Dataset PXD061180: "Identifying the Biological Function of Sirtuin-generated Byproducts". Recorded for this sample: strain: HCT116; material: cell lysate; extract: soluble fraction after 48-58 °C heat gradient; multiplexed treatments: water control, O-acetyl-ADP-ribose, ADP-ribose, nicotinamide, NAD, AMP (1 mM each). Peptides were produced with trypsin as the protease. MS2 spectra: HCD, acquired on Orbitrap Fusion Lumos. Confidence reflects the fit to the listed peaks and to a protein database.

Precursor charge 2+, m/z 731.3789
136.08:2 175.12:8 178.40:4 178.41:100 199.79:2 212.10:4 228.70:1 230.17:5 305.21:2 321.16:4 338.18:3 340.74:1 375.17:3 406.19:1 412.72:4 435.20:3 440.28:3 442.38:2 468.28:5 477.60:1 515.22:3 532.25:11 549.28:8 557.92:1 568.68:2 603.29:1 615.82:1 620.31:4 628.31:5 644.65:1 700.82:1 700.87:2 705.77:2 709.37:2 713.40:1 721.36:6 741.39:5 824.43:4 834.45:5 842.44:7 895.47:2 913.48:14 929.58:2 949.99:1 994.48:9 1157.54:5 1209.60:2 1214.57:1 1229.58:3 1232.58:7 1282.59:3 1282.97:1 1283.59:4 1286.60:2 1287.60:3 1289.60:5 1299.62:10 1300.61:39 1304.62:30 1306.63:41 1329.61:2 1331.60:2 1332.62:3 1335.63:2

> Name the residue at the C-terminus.
R (arginine).

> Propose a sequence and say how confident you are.
(tmtpro)-YC(cam)LTAPNYR, 99%

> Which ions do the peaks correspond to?
y(1) = 175.12; y(2) = 338.18; y(4) = 549.28; y(5) = 620.31; y(6) = 721.36; y(7) = 834.45; y(8) = 994.48; b(1) = 468.28; b(2) = 628.31; b(3) = 741.39; b(4) = 842.44; b(5) = 913.48; y(2)-NH3 = 321.16; y(3)-NH3 = 435.20; y(4)-NH3 = 532.25; y(5)-NH3 = 603.29; b(4)-H2O = 824.43; b(5)-H2O = 895.47; a(1) = 440.28; a(3) = 713.40; internal C(cam)LT = 375.17; immonium Y = 136.08; whole tag = 305.21

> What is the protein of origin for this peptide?
Transcription initiation factor TFIID subunit 9B (TAF9B, Q9HBM6), residues 120 to 128; the same sequence is also encoded elsewhere (other genes: 1).

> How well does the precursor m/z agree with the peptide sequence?
The expected m/z is 731.3776, making the error +1.8 ppm.